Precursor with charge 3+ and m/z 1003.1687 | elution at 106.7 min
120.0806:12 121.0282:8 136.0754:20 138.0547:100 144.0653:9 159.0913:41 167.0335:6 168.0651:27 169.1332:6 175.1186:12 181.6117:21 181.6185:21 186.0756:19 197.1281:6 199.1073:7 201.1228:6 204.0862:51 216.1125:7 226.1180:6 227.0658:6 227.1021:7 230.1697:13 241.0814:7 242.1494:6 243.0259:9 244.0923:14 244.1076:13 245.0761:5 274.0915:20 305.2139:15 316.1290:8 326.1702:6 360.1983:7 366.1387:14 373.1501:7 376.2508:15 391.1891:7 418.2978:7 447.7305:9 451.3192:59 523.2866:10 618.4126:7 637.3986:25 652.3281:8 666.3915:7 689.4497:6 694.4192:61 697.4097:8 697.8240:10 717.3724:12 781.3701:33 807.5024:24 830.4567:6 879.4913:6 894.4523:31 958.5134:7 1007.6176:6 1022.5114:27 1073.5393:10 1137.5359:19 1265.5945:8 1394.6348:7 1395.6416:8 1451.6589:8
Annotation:
136.08: immonium Y
159.09: immonium W
201.12: int SL
216.11: int GW-CO
242.15: int LQ
244.09: int QD
244.11: int GW
305.21: cleaved tag
316.13: int WE
373.15: int EGW
376.25: b1
451.32: y1
523.29: b2
637.40: y2
652.33: b3
694.42: y3
717.37: b4-CH4SO
781.37: b4
807.50: y4
830.46: b5-CH4SO
894.45: b5
958.51: b6-CH4SO
1007.62: y6
1022.51: b6
1073.54: b7-CH4SO
1137.54: b7
1265.59: b8
1394.63: b9
1395.64: b9 13C
1451.66: b10
Matches:
1) (tmtpro)-AM(ox)EELQDQEGWEYASLIGWK(tmtpro) - confident, 99%
Mods: a TMTpro tag on the N-terminus, oxidation on M2 and a TMTpro tag on K20
Elemental formula: C123[13C]14H205N27[15N]4O42S
Theoretical neutral mass: 3006.4930 Da
Precursor error: -2.9 ppm
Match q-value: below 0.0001
From protein: Myoferlin (MYOF, Q9NZM1)
Location: 1041-1060
Taxon: Homo sapiens
Neutral mass: 3006.484 Da

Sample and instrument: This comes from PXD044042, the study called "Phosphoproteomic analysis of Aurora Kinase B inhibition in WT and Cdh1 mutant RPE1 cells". Origin (species): Homo sapiens. Sample details: strain: RPE1; material: cells; tmt mix: wild type and Cdh1 mutant, barasertib and untreated. Proteins were proteolysed with trypsin. MS instrument: Orbitrap Eclipse | fragmentation: HCD.